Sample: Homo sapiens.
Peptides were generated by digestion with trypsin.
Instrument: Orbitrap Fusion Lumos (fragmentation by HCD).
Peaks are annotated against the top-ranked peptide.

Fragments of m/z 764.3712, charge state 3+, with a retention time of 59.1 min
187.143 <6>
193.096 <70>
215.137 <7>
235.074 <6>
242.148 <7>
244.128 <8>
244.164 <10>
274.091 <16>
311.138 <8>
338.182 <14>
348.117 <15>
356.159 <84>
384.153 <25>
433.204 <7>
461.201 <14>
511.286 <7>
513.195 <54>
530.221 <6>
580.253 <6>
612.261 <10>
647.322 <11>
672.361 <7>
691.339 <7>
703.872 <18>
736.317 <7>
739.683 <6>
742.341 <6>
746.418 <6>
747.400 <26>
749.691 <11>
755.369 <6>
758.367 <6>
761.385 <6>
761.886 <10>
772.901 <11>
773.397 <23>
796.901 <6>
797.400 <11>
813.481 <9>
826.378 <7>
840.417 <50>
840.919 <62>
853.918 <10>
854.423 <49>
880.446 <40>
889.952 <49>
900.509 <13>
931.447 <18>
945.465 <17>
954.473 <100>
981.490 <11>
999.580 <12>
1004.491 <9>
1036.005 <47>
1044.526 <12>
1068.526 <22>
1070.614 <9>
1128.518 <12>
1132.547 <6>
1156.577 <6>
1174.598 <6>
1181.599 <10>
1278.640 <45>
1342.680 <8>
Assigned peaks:
  187.143 int. LT-CO
  193.096 a1
  215.137 int. LT
  244.128 int. DK
  338.182 y2
  356.159 a2
  384.153 b2
  513.195 b3
  612.261 b4
  703.872 y11²⁺
  758.367 parent-H2O³⁺
  761.385 y12²⁺
  761.886 y12²⁺ isotope
  796.901 y13²⁺
  840.417 y14²⁺
  840.919 y14²⁺ isotope
  889.952 y15²⁺
  931.447 y7
  945.465 y16-H2O²⁺
  954.473 y16²⁺
  1036.005 y17²⁺
  1044.526 y8
  1181.599 y9
  1278.640 y10
Candidate: (+57.02)-YYEVSADKPHLSYLTEYR [80%]; else other [20%]
Measured neutral mass: 2290.092 Da